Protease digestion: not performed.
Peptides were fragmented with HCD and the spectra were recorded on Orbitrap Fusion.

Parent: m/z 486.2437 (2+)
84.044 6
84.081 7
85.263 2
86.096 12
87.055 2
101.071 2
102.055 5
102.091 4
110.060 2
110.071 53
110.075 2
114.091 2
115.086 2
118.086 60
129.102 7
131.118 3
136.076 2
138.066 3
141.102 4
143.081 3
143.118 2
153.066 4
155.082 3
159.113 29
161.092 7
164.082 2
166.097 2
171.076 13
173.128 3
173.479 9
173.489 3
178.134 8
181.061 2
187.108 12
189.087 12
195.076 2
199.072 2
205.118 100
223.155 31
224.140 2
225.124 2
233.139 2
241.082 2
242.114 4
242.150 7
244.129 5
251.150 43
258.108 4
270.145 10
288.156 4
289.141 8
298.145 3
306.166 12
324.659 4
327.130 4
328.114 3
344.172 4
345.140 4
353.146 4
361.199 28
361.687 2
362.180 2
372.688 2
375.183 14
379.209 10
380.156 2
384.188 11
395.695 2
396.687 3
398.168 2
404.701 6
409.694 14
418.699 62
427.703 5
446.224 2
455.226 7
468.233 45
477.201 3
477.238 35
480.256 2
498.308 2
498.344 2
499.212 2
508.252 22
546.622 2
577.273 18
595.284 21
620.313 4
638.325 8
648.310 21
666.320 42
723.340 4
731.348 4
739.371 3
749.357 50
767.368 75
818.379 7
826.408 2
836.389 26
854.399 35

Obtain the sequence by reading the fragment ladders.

The precursor ion at m/z 486.2437 carries charge 2+, so its neutral mass is 970.473 Da.

y-ion ladder, read starting at the C-terminus, from H2O plus a proton (19.018):
y1 118.086: +99.068 = V
y2 205.118: +87.032 = S
y3 306.166: +101.048 = T
Gap between the last y ion and the whole peptide (MH+): 665.31 = residues left unassigned

b series from the N-terminal end, starting value H+ (1.007):
b2 251.150: +250.143 = a gap that may be H + L/I (this step gives no order)
b3 379.209: +128.059 = Q
b4 508.252: +129.043 = E
b5 595.284: +87.032 = S
b6 666.320: +71.036 = A
b7 767.368: +101.048 = T
b8 854.399: +87.031 = S
Gap between the last b ion and the whole peptide (MH+, less water): 99.07 = V

Putting the steps together: {250.143}QESATSV. This is not a full sequence.

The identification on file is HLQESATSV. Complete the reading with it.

- HL: calculated 250.143, observed 250.143
Its calculated mass is 970.472 Da, and the precursor gives 970.473.

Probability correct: 99%
Identified fragments: 205.118 = y2; 767.368 = b7; 418.699 = b8-H2O²⁺; 118.086 = y1; 110.071 = immonium H; 749.357 = b7-H2O; 251.150 = b2; 666.320 = b6; 854.399 = b8; 477.238 = p-H2O²⁺; 223.155 = a2; 361.199 = b3-H2O; 836.389 = b8-H2O; 508.252 = b4; 595.284 = b5; 648.310 = b6-H2O; 577.273 = b5-H2O; 375.183 = b7-H2O²⁺; 171.076 = int(TS-H2O); 86.096 = immonium L/I; 187.108 = y2-H2O; 306.166 = y3; 189.087 = int(TS); 384.188 = b7²⁺; 379.209 = b3; 289.141 = b5-H2O²⁺; 638.325 = a6; 242.150 = int(LQ); 161.092 = int(TS-CO); 84.044 = immonium E-H2O; 102.055 = immonium E; 427.703 = b8²⁺; 327.130 = int(QES-H2O); 288.156 = y3-H2O; 258.108 = int(QE); 345.140 = int(QES); 324.659 = b6-H2O²⁺; 739.371 = a7; 298.145 = b5²⁺; 480.256 = a4; 362.180 = b3-NH3; 101.071 = immonium Q; 826.408 = a8; 446.224 = y5-H2O; 233.139 = b2-H2O